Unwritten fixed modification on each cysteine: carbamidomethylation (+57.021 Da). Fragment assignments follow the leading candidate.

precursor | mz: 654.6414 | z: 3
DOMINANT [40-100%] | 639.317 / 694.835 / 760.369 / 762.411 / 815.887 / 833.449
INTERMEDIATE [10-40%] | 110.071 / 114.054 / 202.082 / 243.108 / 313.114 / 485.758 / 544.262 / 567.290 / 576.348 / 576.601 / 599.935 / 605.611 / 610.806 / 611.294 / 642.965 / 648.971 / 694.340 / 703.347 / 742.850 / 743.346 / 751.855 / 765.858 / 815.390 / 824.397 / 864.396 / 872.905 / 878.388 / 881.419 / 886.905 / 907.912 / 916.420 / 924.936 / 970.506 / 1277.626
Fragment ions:
576.348 → y_5
762.411 → y_7 +GE
833.449 → y_8 +A
970.506 → y_9 +H
485.758 → y_9++
567.290 → y_10++ +Y
610.806 → y_11++ +S
1277.626 → y_12 +G
639.317 → y_12++
703.347 → y_13++ +Q
760.369 → y_14++ +N
824.397 → y_15++ +Q
881.419 → y_16++ +N
924.936 → y_17++ +S
114.054 → b_1 +(ac)-A
694.340 → y_13-H2O++
694.835 → y_13-NH3++
751.855 → y_14-NH3++
815.390 → y_15-H2O++
815.887 → y_15-NH3++
872.905 → y_16-NH3++
916.420 → y_17-NH3++
648.971 → precursor-NH3+++
202.082 → int. SN
243.108 → int. NQ
110.071 → immonium H
Leading candidate: (ac)-ASNQNQGSYHAGETKART
Reliability: confident, 99%
PTMs: acetylation on the N-terminus
Formula: C79H124N28O31
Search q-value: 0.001
Observed mass: 1960.902 Da
Residues whose order the peaks leave open: G12-E13, T14-T18

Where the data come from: The study covers Hordeum vulgare subsp. vulgare and Komagataella phaffii. Barley, malt, wort and beer extracts buffer-exchanged (10 kDa), incubated with r-HvEPB or water (42 °C, 24 h), heat-inactivated; <10 kDa peptidome permeate collected, dried; LC-MS/MS on Orbitrap Fusion Lumos. The workflow contained no protease digestion step. Mass spectrometer Orbitrap Fusion Lumos, fragmentation HCD.